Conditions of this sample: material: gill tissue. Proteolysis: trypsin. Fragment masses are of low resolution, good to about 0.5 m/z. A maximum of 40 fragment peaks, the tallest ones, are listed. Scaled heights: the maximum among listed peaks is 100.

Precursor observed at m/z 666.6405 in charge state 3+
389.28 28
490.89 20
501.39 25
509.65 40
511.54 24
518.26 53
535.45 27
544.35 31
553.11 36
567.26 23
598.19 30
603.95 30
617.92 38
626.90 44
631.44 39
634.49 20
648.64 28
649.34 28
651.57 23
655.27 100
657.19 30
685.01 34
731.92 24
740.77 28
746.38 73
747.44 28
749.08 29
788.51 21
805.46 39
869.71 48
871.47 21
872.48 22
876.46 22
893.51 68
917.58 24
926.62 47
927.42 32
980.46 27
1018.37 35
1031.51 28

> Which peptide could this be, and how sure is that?
TSHSLTDEFSFDLEQNK, 99%

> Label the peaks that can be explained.
389.28 -> y3 | 518.26 -> y4 | 631.44 -> y5 | 746.38 -> y6 | 893.51 -> y7 | 980.46 -> y8 | 490.89 -> y8^2 | 871.47 -> b8 | 1018.37 -> b9 | 509.65 -> b9^2 | 553.11 -> b10^2 | 626.90 -> b11^2 | 740.77 -> b13^2 | 805.46 -> b14^2 | 869.71 -> b15^2 | 926.62 -> b16^2 | 876.46 -> y7-NH3 | 731.92 -> b13-H2O^2 | 917.58 -> b16-H2O^2 | 747.44 -> y6 isotope